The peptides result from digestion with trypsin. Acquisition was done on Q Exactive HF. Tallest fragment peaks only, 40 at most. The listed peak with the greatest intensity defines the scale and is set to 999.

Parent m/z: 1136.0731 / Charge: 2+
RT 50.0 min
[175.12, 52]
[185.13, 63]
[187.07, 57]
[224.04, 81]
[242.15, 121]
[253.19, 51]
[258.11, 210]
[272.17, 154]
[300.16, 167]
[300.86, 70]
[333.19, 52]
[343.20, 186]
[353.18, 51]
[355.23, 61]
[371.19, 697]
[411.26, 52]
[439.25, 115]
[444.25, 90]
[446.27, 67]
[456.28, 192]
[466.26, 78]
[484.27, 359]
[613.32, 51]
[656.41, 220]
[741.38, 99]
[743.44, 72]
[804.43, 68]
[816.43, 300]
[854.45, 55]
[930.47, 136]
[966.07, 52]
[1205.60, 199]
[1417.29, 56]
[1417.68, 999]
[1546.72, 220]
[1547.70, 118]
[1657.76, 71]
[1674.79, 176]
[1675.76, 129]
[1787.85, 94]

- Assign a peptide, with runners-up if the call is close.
  IAGEIIQEPDAGFNPFQTAPR, near certain

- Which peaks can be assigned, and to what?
  * 175.12 = y1 +R
* 272.17 = y2 +P
* 444.25 = y4 +TA
* 816.43 = y7 +PFQ
* 930.47 = y8 +N
* 1205.60 = y11 +AGF
* 1417.68 = y13 +PD
* 1546.72 = y14 +E
* 1674.79 = y15 +Q
* 1787.85 = y16 +I
* 185.13 = b2 +IA
* 242.15 = b3 +G
* 371.19 = b4 +E
* 484.27 = b5 +I
* 854.45 = b8 +IQE
* 1657.76 = y15-NH3
* 353.18 = b4-H2O
* 466.26 = b5-H2O
* 456.28 = a5
* 187.07 = internal GE
* 258.11 = internal QE
* 300.16 = internal GEI
* 355.23 = internal IIQ

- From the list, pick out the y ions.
  y1, y2, y4, y7, y8, y11, y13, y14, y15 and y16.

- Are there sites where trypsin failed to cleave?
  No.

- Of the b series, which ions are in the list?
  b2, b3, b4, b5 and b8.